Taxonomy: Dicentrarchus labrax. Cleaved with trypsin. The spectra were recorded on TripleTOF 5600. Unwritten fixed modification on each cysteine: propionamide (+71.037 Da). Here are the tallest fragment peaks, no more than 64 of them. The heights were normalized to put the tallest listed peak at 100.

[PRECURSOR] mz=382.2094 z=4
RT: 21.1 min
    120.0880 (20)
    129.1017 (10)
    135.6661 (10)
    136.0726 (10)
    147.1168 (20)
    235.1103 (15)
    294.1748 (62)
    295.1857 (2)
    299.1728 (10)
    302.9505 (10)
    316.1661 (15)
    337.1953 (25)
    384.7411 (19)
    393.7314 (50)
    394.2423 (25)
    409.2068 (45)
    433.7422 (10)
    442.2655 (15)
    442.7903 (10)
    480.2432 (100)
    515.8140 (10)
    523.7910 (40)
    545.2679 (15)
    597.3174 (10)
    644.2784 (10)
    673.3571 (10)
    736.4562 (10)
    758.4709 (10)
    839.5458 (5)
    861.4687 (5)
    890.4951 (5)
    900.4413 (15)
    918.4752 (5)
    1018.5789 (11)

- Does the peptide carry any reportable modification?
  No, none to report.

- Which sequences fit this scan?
  KGFPSRIPYADFK [almost certain]

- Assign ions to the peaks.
  129.10	y1-H2O
316.17	b3-NH3
337.20	b6++
393.73	b7++
409.21	y3
433.74	b8-NH3++
480.24	y4
523.79	b9++
597.32	y10++

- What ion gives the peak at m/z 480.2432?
  It is y4 at m/z 480.2432: the last 4 residues (ADFK), charge 1+.

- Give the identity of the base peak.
  At m/z 480.2432 the ion is y4, which denotes the last 4 residues (ADFK), charge 1+.

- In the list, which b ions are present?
  b6, b7 and b9.